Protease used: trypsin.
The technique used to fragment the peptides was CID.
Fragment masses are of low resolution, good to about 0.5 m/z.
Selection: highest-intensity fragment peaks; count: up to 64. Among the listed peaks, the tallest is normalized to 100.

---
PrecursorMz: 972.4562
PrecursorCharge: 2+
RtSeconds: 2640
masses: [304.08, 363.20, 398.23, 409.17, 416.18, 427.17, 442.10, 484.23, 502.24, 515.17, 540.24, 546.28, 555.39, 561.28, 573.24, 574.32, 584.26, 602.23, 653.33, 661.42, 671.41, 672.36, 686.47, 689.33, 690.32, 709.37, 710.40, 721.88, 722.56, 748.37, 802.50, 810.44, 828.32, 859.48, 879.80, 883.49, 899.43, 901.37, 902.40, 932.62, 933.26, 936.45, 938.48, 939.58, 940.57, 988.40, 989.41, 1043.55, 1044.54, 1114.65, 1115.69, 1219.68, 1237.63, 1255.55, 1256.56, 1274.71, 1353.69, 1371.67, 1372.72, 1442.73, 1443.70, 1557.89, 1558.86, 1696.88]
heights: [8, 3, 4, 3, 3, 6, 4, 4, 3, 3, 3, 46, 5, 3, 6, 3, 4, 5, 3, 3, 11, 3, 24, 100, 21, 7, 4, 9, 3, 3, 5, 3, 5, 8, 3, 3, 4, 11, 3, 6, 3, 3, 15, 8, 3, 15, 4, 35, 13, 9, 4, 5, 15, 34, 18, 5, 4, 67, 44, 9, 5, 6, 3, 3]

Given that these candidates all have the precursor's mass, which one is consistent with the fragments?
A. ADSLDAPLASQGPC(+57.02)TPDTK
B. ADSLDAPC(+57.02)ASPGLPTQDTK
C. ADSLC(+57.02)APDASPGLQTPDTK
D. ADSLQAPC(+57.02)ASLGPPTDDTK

Option B: ADSLDAPC(+57.02)ASPGLPTQDTK.

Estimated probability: 0.99
Marked peaks: 363.20 -> y3, 484.23 -> b5-H2O, 502.24 -> b5, 555.39 -> b6-H2O, 573.24 -> b6, 653.33 -> b7-NH3, 671.41 -> y6-H2O, 686.47 -> y13^2, 689.33 -> y6, 690.32 -> y6+i, 721.88 -> y14^2, 802.50 -> y7, 859.48 -> y8, 883.49 -> b9-H2O, 901.37 -> b9, 902.40 -> b9+i, 938.48 -> y9-H2O, 988.40 -> b10, 989.41 -> b10+i, 1043.55 -> y10, 1044.54 -> y10+i, 1114.65 -> y11, 1115.69 -> y11+i, 1237.63 -> b13-H2O, 1255.55 -> b13, 1274.71 -> y12, 1353.69 -> y13-H2O, 1371.67 -> y13, 1372.72 -> y13+i, 1442.73 -> y14, 1443.70 -> y14+i, 1696.88 -> b17